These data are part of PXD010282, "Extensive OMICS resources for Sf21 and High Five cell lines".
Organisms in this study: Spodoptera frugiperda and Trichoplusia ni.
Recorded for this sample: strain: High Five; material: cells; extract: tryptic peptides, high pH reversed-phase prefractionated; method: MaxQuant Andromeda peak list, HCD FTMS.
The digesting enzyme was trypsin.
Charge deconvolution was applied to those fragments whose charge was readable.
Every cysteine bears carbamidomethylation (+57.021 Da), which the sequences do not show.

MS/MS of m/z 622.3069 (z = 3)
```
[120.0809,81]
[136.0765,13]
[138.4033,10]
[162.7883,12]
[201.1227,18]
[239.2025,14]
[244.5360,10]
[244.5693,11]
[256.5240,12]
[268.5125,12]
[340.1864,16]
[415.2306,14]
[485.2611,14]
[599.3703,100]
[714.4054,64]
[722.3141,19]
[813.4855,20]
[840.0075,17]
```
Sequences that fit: {"TTIDDETEFVDPEILK": "tentative"}
Measured neutral mass: 1863.899 Da
Identified fragments: 599.3703 -> y5; 120.0809 -> F immonium; 714.4054 -> y6; 813.4855 -> y7; 340.1864 -> int PEI